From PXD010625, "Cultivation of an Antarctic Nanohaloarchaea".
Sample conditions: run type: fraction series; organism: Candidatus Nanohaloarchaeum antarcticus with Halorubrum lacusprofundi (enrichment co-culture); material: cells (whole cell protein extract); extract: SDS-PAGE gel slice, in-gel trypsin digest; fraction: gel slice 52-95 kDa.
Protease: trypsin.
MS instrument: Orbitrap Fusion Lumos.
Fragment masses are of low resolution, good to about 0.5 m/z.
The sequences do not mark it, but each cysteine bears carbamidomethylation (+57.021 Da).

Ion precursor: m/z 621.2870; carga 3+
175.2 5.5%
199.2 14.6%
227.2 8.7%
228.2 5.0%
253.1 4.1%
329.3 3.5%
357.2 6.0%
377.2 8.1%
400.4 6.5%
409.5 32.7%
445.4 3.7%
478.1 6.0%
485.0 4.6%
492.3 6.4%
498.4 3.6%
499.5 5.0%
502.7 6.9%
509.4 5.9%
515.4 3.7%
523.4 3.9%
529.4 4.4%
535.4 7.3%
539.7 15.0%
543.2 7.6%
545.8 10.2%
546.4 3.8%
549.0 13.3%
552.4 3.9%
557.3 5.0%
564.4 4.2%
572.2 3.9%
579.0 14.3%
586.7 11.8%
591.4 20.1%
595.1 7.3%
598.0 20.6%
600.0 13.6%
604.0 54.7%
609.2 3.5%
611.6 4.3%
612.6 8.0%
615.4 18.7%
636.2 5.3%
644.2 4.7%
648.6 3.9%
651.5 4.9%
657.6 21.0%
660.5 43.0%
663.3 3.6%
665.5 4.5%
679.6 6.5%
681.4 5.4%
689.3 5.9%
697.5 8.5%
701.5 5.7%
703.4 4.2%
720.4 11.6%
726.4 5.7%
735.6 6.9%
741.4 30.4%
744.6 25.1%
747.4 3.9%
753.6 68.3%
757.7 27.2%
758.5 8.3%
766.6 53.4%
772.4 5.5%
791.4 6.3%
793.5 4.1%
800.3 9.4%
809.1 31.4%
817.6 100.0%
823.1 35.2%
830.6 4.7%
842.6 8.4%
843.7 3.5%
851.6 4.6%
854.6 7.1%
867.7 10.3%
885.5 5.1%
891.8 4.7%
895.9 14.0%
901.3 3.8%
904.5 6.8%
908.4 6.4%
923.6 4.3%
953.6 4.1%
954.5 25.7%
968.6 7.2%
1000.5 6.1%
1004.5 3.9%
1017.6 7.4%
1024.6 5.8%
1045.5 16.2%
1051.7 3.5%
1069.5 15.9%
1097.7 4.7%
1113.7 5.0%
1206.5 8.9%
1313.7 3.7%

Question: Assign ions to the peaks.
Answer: 175.2 -> y1, 377.2 -> y3, 492.3 -> y4, 591.4 -> y5, 720.4 -> y6, 409.5 -> y7^2+, 954.5 -> y8, 1069.5 -> y9, 535.4 -> y9^2+, 1206.5 -> y10, 604.0 -> y10^2+, 660.5 -> y11^2+, 753.6 -> y12^2+, 545.8 -> y13^3+, 867.7 -> y14^2+, 579.0 -> y14^3+, 895.9 -> y15^2+, 598.0 -> y15^3+, 357.2 -> b4, 793.5 -> b7, 908.4 -> b8, 1045.5 -> b9, 523.4 -> b9^2+, 800.3 -> y7-17, 744.6 -> y12-18^2+, 809.1 -> y13-18^2+, 817.6 -> y13^2+ or y7, 615.4 -> precursor-18^3+

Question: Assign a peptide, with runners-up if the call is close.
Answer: AGVEWLHDHPEVDSDR (prob. 99%)

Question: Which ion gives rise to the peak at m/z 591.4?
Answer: Ion: y5. m/z: 591.4. Corresponds to the last 5 residues (VDSDR), charge 1+.

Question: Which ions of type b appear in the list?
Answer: b4, b7, b8 and b9.